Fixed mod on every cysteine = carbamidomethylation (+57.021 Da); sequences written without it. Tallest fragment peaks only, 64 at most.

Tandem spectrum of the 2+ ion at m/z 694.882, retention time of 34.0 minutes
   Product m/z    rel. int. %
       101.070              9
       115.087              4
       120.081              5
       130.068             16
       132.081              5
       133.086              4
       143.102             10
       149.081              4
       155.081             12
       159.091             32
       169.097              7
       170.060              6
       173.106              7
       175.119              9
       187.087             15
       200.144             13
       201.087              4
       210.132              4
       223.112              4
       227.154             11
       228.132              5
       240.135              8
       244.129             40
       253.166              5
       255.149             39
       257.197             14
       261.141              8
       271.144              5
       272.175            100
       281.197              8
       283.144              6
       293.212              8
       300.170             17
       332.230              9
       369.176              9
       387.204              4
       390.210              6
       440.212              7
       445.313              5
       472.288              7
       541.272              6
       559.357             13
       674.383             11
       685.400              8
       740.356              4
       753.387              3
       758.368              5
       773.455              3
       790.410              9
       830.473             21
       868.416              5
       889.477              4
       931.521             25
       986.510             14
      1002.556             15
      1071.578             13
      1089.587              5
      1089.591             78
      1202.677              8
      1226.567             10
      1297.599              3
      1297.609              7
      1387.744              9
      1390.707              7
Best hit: WISATGVDNIGKK
Confidence: very high, 99%
Other candidates: nothing close
Modified residues: none
Chemical formula: C62H101N17O19
Calculated mass: 1387.7460 Da
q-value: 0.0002
Protein match: Ribulose bisphosphate carboxylase/oxygenase activase, chloroplastic (LOC112292188, A0A2K1JCZ6)
Protein positions: 362-374
Neutral mass: 1387.749 Da
Fragment annotation:
  159.091 immonium W
  228.132 int NI
  257.197 y2-18
  272.175 a2
  300.170 b2
  332.230 y3
  387.204 b3
  445.313 y4
  541.272 b5-18
  559.357 y5
  674.383 y6
  773.455 y7
  830.473 y8
  931.521 y9
  1002.556 y10
  1071.578 y11-18
  1089.591 y11
  1202.677 y12

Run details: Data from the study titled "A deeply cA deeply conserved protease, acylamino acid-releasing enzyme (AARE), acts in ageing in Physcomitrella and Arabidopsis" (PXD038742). Sample conditions: organism: Physcomitrella patens. Proteolytic enzyme: trypsin. Acquisition was done on Q Exactive.